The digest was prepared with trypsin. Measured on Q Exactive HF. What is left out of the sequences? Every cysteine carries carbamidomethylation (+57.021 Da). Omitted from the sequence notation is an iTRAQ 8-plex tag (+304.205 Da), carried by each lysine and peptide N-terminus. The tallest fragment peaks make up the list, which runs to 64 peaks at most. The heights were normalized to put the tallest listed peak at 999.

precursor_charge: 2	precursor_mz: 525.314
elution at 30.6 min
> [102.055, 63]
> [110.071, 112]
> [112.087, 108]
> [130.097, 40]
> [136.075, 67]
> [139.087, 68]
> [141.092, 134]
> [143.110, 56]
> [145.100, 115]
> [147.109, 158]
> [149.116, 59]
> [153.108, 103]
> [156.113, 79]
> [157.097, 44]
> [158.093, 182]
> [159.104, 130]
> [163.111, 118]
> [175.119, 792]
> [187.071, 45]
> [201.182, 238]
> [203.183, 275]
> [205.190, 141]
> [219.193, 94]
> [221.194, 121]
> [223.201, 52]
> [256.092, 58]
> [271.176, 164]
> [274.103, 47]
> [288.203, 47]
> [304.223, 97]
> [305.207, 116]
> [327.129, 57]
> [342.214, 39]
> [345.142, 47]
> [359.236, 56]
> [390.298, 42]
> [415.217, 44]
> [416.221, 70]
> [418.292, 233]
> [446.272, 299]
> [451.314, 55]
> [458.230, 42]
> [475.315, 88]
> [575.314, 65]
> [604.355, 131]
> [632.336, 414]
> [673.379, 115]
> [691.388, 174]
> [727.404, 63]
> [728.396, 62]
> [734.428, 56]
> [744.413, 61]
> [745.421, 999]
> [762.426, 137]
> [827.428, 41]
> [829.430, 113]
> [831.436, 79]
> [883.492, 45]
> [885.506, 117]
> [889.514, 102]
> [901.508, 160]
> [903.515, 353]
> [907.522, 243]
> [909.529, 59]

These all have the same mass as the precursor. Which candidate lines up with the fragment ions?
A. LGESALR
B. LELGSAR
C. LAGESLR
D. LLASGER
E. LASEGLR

LGESALR (A).

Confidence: 0.99
Annotation:
- imm(E), 102.055
- imm(R-NH3), 112.087
- y1-NH3, 158.093
- y1, 175.119
- internal-GES-H2O, 256.092
- y2-NH3, 271.176
- internal-GES, 274.103
- y2, 288.203
- y3-NH3, 342.214
- y3, 359.236
- a1, 390.298
- b1, 418.292
- y4, 446.272
- b2, 475.315
- y5, 575.314
- b3, 604.355
- y6, 632.336
- b4-H2O, 673.379
- b4, 691.388
- a5, 734.428
- b5-H2O, 744.413
- b5, 762.426